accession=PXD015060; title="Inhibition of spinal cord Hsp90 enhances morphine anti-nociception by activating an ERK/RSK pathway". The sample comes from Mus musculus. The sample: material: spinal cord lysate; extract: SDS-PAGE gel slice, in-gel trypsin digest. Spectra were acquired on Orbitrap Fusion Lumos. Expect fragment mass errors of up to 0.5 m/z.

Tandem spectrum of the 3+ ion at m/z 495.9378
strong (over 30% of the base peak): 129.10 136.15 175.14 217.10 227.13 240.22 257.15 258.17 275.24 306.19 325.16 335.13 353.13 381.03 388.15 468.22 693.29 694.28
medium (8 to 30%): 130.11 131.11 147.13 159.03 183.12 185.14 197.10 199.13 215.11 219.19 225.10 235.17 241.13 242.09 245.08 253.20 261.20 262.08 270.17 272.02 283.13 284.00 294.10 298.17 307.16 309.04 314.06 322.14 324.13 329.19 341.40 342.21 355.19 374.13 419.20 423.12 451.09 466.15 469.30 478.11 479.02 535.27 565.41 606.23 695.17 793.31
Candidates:
1. (-nh3)-QKIDPEVSAFLQK, 99%
Monoisotopic mass: 1484.7875 Da
Protein match: Phosphomannomutase 1 (Pmm1, O35621)
Residues: 29-41
Observed mass: 1484.792 Da
Labelled peaks: 129.10 = y1-H2O | 147.13 = y1 | 240.22 = b2 | 257.15 = y2-H2O | 275.24 = y2 | 283.13 = b5 2+ | 325.16 = a3 | 335.13 = b3-H2O | 353.13 = b3 | 388.15 = y3 | 468.22 = b4 | 469.30 = b4 13C | 535.27 = y4 | 565.41 = b5 | 606.23 = y5 | 693.29 = y6 | 694.28 = b6 | 695.17 = b6 13C | 793.31 = b7